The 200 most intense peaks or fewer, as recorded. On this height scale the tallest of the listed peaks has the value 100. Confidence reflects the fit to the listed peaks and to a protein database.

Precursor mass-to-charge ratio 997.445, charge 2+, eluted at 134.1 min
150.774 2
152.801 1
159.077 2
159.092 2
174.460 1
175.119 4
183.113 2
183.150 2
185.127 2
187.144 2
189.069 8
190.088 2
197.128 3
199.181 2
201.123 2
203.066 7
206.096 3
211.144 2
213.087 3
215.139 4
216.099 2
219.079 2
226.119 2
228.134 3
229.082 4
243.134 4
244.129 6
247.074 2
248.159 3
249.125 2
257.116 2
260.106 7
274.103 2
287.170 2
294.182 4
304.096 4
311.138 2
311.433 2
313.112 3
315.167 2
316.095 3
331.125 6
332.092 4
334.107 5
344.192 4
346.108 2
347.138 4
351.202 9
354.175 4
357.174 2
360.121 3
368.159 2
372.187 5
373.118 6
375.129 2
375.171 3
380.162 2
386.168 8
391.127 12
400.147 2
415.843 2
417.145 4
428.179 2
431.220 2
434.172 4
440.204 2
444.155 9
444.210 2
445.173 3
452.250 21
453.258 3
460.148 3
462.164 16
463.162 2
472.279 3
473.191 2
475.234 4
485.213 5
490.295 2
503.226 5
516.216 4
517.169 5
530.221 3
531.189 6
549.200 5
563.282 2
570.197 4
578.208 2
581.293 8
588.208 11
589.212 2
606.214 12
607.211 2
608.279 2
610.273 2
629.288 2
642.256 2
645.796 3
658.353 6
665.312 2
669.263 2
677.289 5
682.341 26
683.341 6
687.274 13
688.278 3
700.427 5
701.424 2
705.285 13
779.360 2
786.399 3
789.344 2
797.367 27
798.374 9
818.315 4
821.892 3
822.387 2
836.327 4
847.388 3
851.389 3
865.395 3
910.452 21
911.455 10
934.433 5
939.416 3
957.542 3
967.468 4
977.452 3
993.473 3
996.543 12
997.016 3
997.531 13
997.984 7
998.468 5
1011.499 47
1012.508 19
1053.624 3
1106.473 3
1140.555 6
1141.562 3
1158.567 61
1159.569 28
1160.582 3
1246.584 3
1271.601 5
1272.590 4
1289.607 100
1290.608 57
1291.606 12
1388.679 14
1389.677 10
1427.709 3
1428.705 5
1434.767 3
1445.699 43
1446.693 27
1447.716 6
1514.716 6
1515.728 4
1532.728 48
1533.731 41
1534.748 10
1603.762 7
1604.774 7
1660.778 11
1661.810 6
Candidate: SDMGASGVMFTLDTETGFK - 0.99
Modified residues: none
Calculated mass: 1992.8809 Da
Bond coverage: 16 of 18
Protein match: Phosphoenolpyruvate synthase (ppsA, O67899)
Position in protein: 200-218
Protein's organism: Aquifex aeolicus
Neutral mass: 1992.875 Da
Residues the ladder does not order: S1-D2, F18-K19
Fragment annotation: y2 = 294.182, y3 = 351.202, y4 = 452.250, y5 = 581.293, y6 = 682.341, y7 = 797.367, y8 = 910.452, y9 = 1011.499, y10 = 1158.567, y11 = 1289.607, y12 = 1388.679, y13 = 1445.699, y14 = 1532.728, y15 = 1603.762, y16 = 1660.778, b2 = 203.066, b3 = 334.107, b4 = 391.127, b5 = 462.164, b6 = 549.200, b7 = 606.214, b8 = 705.285, b9 = 836.327, y5-H2O = 563.282, y6-NH3 = 665.312, y7-H2O = 779.360, y10-H2O = 1140.555, y11-H2O = 1271.601, y14-H2O = 1514.716, y16-H2O 2+ = 821.892, b3-H2O = 316.095, b4-H2O = 373.118, b5-H2O = 444.155, b6-H2O = 531.189, b7-H2O = 588.208, b8-H2O = 687.274, b9-H2O = 818.315, a5 = 434.172, a8 = 677.289, internal AS = 159.077, internal TL-CO = 187.144, internal MG = 189.069, internal TL-H2O = 197.128, internal TL = 215.139, internal GAS = 216.099, internal DM-CO = 219.079, internal SGV-H2O = 226.119, internal SGV = 244.129, internal DM = 247.074, internal FT = 249.125, internal MGA = 260.106, internal DMG = 304.096, internal ASGV = 315.167, internal MGAS = 347.138, internal SGVM = 375.171, internal MFT = 380.162, y4 isotope = 453.258, b7-H2O isotope = 589.212, b7 isotope = 607.211, y6 isotope = 683.341, b8-H2O isotope = 688.278, y7 isotope = 798.374, y16-H2O 2+ isotope = 822.387, y8 isotope = 911.455, y9 isotope = 1012.508, y10-H2O isotope = 1141.562, y10 isotope = 1159.569, y10 2nd isotope = 1160.582, y11 isotope = 1290.608, y11 2nd isotope = 1291.606, y12 isotope = 1389.677, y13 isotope = 1446.693, y14-H2O isotope = 1515.728, y14 isotope = 1533.731, y14 2nd isotope = 1534.748, y15 isotope = 1604.774

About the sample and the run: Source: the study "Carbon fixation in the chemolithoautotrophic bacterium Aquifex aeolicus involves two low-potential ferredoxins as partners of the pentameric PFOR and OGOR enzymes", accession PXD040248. The origin of the sample is Aquifex aeolicus. Sample details: strain: VF5; material: cells; medium: SME mineral medium with thiosulfate under H2/CO2; time: late exponential phase; extract: total protein extract (5% SDS), S-Trap digestion. The peptides come from proteins digested with trypsin. Acquisition: HCD on Q Exactive.